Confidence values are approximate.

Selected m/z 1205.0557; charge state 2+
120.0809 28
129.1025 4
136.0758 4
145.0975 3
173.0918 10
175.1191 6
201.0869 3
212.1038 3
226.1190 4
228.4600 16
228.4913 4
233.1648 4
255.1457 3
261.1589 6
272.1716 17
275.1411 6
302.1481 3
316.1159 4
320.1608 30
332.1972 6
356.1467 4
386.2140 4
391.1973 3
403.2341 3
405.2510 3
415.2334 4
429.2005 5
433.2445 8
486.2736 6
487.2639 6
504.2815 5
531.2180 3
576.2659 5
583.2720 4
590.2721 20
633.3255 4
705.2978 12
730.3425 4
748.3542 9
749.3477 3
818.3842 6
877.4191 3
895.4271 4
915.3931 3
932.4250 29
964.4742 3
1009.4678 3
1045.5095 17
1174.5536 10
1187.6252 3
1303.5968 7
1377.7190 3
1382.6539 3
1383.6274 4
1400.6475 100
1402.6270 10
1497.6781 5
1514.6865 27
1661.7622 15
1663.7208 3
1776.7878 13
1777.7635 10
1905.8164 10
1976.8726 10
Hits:
1. TAFLAEDFNPEEINLDCTNPR	0.99
Elemental formula: C104H157N27O37S
Theoretical neutral mass: 2408.0954 Da
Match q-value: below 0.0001
Observed mass: 2408.097 Da
Matched peaks:
1400.6475 → y12+
320.1608 → b3+
932.4250 → y8+
120.0809 → Imm-F
1514.6865 → y13+
590.2721 → y5+
1045.5095 → y9+
272.1716 → y2+
1661.7622 → y14+
1776.7878 → y15+
705.2978 → y6+
1174.5536 → y10+
1905.8164 → y16+
1976.8726 → y17+
173.0918 → b2+
748.3542 → b7+
433.2445 → b4+
1303.5968 → y11+
175.1191 → y1+
818.3842 → y7+
261.1589 → FL internal
486.2736 → b5-H2O+
332.1972 → AFL internal
487.2639 → y4+
504.2815 → b5+
429.2005 → LAED internal
1497.6781 → y13-NH3+
415.2334 → b4-H2O+
1383.6274 → y12-NH3+
730.3425 → b7-H2O+
386.2140 → y3+
233.1648 → FL-CO internal
633.3255 → b6+
316.1159 → AED internal
895.4271 → b8+
356.1467 → PEE internal
583.2720 → PEEIN internal
212.1038 → NP internal
405.2510 → a4+
145.0975 → a2+
403.2341 → AFLA internal
302.1481 → b3-H2O+
201.0869 → AE internal
915.3931 → y8-NH3+
1009.4678 → b9+
255.1457 → y2-NH3+

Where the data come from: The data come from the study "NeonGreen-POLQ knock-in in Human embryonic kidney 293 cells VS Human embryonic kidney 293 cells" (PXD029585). The specimen is from Homo sapiens. Recorded for this sample: strain: HEK-293T; material: nuclear extract; extract: mNeonGreen-Trap immunoprecipitation. Digestion enzyme: trypsin. Acquired on Orbitrap Exploris 480 with HCD.